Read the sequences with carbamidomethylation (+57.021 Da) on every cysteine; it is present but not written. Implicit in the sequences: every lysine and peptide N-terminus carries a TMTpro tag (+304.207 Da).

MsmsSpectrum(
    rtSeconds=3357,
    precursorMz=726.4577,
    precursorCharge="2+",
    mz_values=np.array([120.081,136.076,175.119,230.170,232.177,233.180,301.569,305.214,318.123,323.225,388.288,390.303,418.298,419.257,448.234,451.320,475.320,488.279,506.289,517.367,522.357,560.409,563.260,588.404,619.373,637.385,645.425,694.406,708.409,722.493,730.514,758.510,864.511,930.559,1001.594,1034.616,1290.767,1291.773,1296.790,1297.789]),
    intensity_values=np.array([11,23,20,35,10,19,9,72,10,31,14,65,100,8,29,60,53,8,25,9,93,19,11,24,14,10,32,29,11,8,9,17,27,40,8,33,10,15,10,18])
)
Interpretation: LIGGLGGEK
ID confidence: probable, 90%
Also possible: LGIGLGGEK - unlikely, 10%
The peaks leave doubt about the order of one residue pair.
Modified residues: only the fixed ones; Elemental formula: C53[13C]14H116N12[15N]4O18; Matched intensity: 49%; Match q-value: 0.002; Residues the ladder does not order: I2-G3, G7-E8
Peaks accounted for, taking the likeliest candidate:
y1 451.320
y3 637.385
y4 694.406
y6 864.511
y8 1034.616
b1 418.298
b3 588.404
b4 645.425
b5 758.510
b8 1001.594
y3-H2O 619.373
a1 390.303
a3 560.409
a5 730.514
cleaved tag 305.214

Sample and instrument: Sample organism: Rattus norvegicus. The sample: material: whole brain. The digest was prepared with trypsin. MS/MS on Orbitrap Fusion, fragmentation by HCD.